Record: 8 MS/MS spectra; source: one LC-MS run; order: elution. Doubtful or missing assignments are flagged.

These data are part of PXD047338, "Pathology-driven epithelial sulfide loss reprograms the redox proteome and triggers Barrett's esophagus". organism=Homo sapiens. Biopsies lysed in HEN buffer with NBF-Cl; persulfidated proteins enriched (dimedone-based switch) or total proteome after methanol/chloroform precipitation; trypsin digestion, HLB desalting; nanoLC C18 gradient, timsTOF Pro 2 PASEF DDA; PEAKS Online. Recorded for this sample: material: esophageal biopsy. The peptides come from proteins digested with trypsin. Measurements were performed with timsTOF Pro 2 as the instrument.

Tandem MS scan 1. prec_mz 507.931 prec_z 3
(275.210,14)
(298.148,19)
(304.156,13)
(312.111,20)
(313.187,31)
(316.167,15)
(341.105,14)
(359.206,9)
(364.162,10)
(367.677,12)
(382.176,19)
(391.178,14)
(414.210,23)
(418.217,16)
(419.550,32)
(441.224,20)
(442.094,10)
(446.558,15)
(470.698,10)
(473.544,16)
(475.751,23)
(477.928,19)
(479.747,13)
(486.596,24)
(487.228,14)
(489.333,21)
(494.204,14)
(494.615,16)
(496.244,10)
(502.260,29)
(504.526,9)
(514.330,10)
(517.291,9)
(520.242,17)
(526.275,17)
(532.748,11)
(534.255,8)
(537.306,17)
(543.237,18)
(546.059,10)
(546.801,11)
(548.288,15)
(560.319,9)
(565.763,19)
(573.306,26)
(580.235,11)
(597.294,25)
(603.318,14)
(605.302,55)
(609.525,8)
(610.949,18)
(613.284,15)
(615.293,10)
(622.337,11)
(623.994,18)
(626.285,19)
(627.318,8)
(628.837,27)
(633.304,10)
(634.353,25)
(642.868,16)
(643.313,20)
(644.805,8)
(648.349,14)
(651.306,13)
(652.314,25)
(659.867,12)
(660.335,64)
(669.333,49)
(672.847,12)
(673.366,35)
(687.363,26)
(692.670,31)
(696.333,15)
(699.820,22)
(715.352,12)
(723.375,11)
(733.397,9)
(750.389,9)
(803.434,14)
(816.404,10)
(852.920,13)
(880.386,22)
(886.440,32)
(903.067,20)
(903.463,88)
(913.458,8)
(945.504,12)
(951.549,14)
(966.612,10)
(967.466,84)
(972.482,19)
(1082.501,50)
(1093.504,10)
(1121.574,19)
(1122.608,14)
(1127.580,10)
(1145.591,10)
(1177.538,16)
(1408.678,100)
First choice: LAQKNPM(ox)YQKER - secure, 99%
Share of listed intensity explained: 33%
Ions assigned: 304.16 y2, 313.19 b3, 446.56 y10(3+), 486.60 p-CH4SO(3+), 487.23 int. KNPM(ox), 502.26 p-NH3(3+), 532.75 y8-NH3(2+), 537.31 b5-H2O, 560.32 y4, 573.31 y9-CH4SO(2+), 605.30 y9(2+), 660.34 y10-H2O(2+), 669.33 y10(2+), 696.33 y11-NH3(2+), 723.38 y5, 903.46 y7-CH4SO, 967.47 y7, 1408.68 y11

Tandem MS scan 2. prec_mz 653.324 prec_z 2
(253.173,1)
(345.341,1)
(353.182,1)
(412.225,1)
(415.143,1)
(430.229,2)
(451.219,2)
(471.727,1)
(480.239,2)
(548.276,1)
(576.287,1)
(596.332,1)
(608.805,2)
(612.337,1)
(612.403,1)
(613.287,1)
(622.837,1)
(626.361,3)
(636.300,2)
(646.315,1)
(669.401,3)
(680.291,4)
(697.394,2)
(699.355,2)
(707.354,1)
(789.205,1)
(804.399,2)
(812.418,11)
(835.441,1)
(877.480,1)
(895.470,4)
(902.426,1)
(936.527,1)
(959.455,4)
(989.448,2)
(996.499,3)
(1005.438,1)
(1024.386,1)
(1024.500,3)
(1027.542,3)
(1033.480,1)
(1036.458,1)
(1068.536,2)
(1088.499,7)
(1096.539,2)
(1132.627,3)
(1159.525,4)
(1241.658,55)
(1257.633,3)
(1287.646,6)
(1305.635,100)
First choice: LRENLADM(ox)EAK - probable, 90%
Share of listed intensity explained: 55%
Ions assigned: 430.23 y4-CH4SO, 471.73 b8-NH3(2+), 480.24 b8(2+), 626.36 b5, 669.40 a6, 680.29 y6, 697.39 b6, 812.42 b7, 959.46 b8, 1024.50 b9-CH4SO, 1036.46 y9, 1088.50 b9, 1159.53 b10, 1305.64 p

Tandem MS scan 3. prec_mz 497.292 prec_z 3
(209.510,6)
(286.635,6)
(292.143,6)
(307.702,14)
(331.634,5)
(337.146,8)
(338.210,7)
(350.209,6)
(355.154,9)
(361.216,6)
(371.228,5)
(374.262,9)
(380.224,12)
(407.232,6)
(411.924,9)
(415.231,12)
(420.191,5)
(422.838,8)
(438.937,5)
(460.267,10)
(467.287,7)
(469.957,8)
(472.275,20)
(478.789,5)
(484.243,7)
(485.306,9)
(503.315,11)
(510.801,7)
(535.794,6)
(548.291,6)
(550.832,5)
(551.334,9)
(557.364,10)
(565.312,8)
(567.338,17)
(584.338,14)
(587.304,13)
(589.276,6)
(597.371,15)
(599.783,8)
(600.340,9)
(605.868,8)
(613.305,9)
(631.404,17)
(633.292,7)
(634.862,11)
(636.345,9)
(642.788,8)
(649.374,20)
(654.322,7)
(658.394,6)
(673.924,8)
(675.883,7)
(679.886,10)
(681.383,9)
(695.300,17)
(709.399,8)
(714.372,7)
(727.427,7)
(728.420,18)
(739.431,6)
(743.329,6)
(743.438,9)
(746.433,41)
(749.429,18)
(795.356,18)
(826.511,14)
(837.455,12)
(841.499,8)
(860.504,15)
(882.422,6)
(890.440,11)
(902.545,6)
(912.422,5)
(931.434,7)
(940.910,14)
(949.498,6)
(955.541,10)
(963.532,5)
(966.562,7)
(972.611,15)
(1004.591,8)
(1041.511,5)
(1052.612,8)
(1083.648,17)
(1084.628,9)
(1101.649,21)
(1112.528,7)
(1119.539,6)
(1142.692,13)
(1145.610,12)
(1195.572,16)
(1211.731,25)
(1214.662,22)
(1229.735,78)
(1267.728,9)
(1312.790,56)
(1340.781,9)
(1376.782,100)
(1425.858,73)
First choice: LFTQKLQELKNK - outside chance, 30%
Ions assigned: 371.23 int. ELK, 380.22 y6(2+), 485.31 y4-NH3, 600.34 b5-H2O, 679.89 y11-H2O(2+), 841.50 b7-H2O, 1101.65 b9, 1211.73 b10-H2O, 1229.74 b10, 1376.78 y11

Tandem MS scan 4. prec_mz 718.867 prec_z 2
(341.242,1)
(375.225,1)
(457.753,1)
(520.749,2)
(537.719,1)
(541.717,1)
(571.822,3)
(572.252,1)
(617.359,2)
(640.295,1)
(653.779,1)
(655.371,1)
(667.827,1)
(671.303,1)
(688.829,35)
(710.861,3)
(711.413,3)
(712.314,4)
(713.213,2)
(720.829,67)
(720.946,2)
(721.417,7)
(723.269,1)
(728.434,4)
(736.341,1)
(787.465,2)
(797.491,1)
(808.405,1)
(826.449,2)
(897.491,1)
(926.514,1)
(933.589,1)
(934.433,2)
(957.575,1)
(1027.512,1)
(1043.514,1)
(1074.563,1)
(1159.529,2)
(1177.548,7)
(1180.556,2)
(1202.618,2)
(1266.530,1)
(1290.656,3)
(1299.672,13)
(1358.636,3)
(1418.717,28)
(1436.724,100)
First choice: HPQAEEIEKDIK - probable, 90%
Share of listed intensity explained: 10%
Ions assigned: 375.23 y3, 934.43 b8, 1074.56 y9, 1159.53 b10-H2O, 1177.55 b10, 1202.62 y10, 1290.66 b11, 1299.67 y11

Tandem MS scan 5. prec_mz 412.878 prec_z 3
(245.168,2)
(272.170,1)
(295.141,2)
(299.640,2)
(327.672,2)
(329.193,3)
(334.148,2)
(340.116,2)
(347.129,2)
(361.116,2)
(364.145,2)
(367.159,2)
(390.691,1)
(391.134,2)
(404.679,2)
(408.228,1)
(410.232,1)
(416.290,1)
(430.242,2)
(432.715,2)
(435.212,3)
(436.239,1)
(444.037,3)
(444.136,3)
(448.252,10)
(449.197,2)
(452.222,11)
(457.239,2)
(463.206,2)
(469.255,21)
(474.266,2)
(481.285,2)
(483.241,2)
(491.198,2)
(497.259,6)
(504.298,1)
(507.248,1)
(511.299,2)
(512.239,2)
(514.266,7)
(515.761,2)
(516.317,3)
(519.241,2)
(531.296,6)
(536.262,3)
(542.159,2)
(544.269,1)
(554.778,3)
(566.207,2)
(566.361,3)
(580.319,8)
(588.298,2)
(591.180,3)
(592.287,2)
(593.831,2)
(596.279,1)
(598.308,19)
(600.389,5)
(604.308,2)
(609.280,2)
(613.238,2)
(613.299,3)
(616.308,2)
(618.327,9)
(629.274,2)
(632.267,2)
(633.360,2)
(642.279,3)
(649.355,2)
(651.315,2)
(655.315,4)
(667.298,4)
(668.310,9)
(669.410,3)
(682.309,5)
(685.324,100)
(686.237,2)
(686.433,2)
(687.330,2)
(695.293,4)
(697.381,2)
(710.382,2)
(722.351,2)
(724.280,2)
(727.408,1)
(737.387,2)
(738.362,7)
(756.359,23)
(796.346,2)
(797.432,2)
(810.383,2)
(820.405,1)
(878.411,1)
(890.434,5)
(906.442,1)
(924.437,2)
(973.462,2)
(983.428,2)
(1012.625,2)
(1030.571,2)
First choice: KAQESHFHPR - probable, 85%
Share of listed intensity explained: 4%
Ions assigned: 272.17 y2, 390.69 y6(2+), 457.24 b4, 483.24 b8(2+), 519.24 y8(2+), 544.27 b5, 554.78 y9(2+), 810.38 b7-H2O

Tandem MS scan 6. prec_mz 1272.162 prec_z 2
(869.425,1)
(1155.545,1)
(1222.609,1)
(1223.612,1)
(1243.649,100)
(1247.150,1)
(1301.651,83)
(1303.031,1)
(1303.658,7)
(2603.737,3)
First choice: KGLFFEHDLRGQTQEEEVRPK - uncertain, 60%
Ions assigned: 869.43 y7-NH3, 1243.65 b10

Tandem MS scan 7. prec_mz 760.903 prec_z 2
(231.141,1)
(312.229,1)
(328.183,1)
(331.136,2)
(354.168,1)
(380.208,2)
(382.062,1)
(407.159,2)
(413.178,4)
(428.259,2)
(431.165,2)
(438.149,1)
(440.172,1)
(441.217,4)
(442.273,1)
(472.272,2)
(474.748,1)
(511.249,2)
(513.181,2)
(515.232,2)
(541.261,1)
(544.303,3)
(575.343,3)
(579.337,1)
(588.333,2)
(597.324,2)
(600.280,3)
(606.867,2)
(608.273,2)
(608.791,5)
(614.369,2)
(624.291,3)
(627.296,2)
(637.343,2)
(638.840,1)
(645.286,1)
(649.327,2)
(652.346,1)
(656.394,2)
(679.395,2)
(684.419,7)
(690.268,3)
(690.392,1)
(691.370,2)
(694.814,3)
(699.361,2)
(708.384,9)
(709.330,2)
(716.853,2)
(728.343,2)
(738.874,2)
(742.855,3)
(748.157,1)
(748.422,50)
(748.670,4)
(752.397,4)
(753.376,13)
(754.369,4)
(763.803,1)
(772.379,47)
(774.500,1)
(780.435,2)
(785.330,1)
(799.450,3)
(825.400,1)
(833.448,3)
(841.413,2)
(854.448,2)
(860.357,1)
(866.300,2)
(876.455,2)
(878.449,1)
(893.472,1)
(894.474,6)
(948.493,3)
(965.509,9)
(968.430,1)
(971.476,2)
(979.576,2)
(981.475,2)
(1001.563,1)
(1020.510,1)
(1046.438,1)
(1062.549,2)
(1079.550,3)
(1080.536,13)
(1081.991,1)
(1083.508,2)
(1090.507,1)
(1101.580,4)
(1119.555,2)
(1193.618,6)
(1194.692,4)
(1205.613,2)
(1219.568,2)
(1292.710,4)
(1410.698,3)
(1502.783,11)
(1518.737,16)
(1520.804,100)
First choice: EVVLDANTTQFKR - probable, 90%
Share of listed intensity explained: 34%
Ions assigned: 328.18 b3, 474.75 y8-NH3(2+), 597.32 y10(2+), 679.40 y5, 752.40 p-NH3(2+), 780.44 y6, 825.40 b8-NH3, 876.46 y7-H2O, 894.47 y7, 948.49 y8-NH3, 965.51 y8, 1062.55 y9-H2O, 1080.54 y9, 1193.62 y10, 1292.71 y11, 1520.80 p

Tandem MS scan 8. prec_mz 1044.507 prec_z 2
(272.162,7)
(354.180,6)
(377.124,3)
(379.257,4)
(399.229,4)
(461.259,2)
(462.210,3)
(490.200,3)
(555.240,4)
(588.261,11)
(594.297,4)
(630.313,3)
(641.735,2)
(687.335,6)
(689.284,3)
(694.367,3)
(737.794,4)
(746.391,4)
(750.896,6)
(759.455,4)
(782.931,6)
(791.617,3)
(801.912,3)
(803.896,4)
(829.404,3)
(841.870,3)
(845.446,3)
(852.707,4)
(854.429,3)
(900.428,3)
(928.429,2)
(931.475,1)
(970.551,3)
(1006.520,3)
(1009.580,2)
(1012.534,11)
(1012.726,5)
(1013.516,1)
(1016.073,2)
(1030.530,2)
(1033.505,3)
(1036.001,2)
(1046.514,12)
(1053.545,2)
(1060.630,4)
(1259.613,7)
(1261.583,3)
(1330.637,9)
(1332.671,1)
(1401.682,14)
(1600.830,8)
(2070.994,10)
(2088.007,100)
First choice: (ac)-M(ox)EGLVVAAGGDVSLHNFSAR - probable, 90%
Share of listed intensity explained: 54%
Ions assigned: 588.26 b5, 594.30 y5, 630.31 y12(2+), 687.34 b6, 750.90 y15(2+), 829.40 b8, 931.48 y8, 1012.53 y9-H2O, 1013.52 y9-NH3, 1030.53 y9, 1036.00 p-NH3(2+), 1259.61 y12, 1330.64 y13, 1401.68 y14, 2088.01 p